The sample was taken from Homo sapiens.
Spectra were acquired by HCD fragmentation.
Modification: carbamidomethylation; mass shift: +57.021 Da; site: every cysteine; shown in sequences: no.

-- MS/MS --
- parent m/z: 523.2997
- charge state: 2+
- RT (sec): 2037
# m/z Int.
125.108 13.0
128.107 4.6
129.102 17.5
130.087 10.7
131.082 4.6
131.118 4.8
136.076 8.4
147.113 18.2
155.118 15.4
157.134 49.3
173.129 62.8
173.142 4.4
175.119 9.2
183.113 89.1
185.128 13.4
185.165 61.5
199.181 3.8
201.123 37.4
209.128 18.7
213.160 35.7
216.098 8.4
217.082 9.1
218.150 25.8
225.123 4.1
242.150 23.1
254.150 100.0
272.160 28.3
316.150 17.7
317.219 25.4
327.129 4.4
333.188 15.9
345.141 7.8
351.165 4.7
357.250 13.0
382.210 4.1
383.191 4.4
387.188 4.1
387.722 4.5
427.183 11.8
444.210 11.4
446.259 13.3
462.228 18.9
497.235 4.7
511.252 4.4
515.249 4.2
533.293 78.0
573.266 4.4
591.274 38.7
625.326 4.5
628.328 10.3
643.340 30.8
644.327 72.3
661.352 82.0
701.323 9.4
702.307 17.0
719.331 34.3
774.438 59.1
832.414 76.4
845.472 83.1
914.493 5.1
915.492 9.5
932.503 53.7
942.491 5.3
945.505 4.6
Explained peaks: 147.11 (y1 +K) | 218.15 (y2 +A) | 317.22 (y3 +V) | 446.26 (y4 +E) | 533.29 (y5 +S) | 661.35 (y6 +Q) | 774.44 (y7 +I) | 387.72 (y7(2+)) | 845.47 (y8 +A) | 932.50 (y9 +S) | 201.12 (b2 +LS) | 272.16 (b3 +A) | 129.10 (y1-H2O) | 130.09 (y1-NH3) | 643.34 (y6-H2O) | 644.33 (y6-NH3) | 914.49 (y9-H2O) | 183.11 (b2-H2O) | 254.15 (b3-H2O) | 173.13 (a2) | 157.13 (internal-AI-CO) | 185.13 (internal-AI) | 216.10 (internal-QS) | 217.08 (internal-SE) | 242.15 (internal-IQ) | 316.15 (internal-SEV) | 327.13 (internal-QSE-H2O) | 345.14 (internal-QSE) | 387.19 (internal-SEVA) | 444.21 (internal-QSEV)
Rank 1: LSAIQSEVAK (99%)
Modifications: none
Elemental formula: C45H80N12O16
Matched intensity: 68%
Backbone bonds with an ion: 9 of 9
From protein: Ubiquitin carboxyl-terminal hydrolase isozyme L5 (UCHL5, Q9Y5K5)
Residues: 257-266
Neutral mass: 1044.585 Da
Order not fixed by the main ion series: none